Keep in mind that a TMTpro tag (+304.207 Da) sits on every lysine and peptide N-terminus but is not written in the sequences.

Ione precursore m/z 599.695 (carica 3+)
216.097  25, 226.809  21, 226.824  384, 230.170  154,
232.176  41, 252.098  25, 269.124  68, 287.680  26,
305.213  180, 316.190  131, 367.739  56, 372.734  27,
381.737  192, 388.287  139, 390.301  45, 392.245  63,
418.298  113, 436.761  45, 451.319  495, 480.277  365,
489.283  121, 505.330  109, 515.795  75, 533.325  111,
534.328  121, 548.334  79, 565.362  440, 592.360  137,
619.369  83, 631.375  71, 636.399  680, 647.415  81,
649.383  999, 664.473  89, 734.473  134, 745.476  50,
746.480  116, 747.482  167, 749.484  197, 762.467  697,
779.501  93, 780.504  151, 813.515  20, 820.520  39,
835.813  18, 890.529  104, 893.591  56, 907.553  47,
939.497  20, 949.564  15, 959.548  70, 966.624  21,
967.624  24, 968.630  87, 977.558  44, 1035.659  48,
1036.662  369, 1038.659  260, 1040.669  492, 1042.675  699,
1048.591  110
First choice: SISGIQSAIANK (50%) or SLSGIQSAIANK (50%)
Leucine and isoleucine cannot be told apart here.
Peak identities (best match): y1+ (451.319) | y2+ (565.362) | y3+ (636.399) | y4+ (749.484) | y5+ (820.520) | y6+ (907.553) | b1+ (392.245) | b2+ (505.330) | b3+ (592.360) | b4+ (649.383) | b5+ (762.467) | b6+ (890.529) | b7+ (977.558) | b8+ (1048.591) | y2-NH3+ (548.334) | y3-NH3+ (619.369) | b4-H2O+ (631.375) | b7-H2O+ (959.548) | a5+ (734.473) | a7+ (949.564) | internal QS (216.097) | intact tag (305.213)

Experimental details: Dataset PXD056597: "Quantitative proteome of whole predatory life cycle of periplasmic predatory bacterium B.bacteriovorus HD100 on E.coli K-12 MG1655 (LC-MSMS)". Sampled organism(s): Bdellovibrio bacteriovorus HD100. enzyme=trypsin. Source instrument: Orbitrap Fusion Lumos.